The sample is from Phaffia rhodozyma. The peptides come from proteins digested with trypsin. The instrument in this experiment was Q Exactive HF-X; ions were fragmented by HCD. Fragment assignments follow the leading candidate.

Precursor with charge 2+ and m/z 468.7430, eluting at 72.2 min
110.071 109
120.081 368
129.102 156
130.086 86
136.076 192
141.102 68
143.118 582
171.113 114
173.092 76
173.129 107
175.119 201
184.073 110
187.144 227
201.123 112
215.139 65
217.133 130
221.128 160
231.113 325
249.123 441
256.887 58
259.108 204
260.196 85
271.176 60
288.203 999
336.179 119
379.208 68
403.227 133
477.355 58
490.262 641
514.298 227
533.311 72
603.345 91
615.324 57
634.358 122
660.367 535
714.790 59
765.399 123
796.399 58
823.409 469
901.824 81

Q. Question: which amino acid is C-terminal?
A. R, arginine.

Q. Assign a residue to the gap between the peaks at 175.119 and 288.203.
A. For a gap of 113.084, the match is leucine or isoleucine (L/I), with residue mass 113.084.

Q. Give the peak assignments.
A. y1 +R (175.119), y2 +L (288.203), y3 +D (403.227), y4 +S (490.262), y5 +L (603.345), y6 +G (660.367), y2-17 (271.176), b2-18 (259.108), a2 (249.123), int GL-28 (143.118), int GL (171.113), int LS-28 (173.129), int LS (201.123), imm. F (120.081)

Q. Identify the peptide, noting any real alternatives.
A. EFGLSDLR, 99%